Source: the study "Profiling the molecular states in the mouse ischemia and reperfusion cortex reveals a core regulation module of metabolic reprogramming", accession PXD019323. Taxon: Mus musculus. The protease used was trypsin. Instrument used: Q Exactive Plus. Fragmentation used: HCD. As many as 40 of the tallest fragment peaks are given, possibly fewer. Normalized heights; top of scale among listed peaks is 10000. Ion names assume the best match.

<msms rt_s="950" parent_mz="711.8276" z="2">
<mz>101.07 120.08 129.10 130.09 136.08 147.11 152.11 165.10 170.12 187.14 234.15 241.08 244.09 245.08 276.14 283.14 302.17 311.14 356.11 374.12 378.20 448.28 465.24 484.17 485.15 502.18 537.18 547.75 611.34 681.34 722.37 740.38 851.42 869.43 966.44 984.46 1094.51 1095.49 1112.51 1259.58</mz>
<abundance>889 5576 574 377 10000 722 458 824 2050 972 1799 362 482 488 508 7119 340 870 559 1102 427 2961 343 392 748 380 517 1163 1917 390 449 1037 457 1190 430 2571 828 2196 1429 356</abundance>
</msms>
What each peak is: y1 +K at 147.11, y2 +S at 234.15, y3 +K(hib) at 448.28, y4 +Y at 611.34, y5 +E at 740.38, y6 +E at 869.43, y7 +D at 984.46, y8 +Q at 1112.51, y9 +F at 1259.58, b2 +YF at 311.14, y1-H2O at 129.10, y1-NH3 at 130.09, y5-H2O at 722.37, y6-H2O at 851.42, y7-H2O at 966.44, y8-H2O at 1094.51, y8-NH3 at 1095.49, y8-H2O(2+) at 547.75, a2 at 283.14, QD internal at 244.09, DE internal at 245.08, FQ internal at 276.14, K(hib)S internal at 302.17, DEE-H2O internal at 356.11, DEE internal at 374.12, YK(hib) internal at 378.20, YK(hib)S internal at 465.24, QDEE internal at 502.18, DEEY internal at 537.18, imm(Q) at 101.07, imm(F) at 120.08, imm(Y) at 136.08
Rank 1: YFQDEEYK(hib)SK [90%]
PTMs: hydroxyisobutyrylation on K8
Elemental formula: C65H91N13O23
Calculated monoisotopic mass: 1421.6351 Da
Error: +3.9 ppm
Intensity explained: 89%
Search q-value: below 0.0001
Protein match: Synaptic vesicle glycoprotein 2B (Sv2b, Q8BG39)
Residues: 417-426
Species: Mus musculus
Neutral mass: 1421.641 Da
Stretches of unproven order: none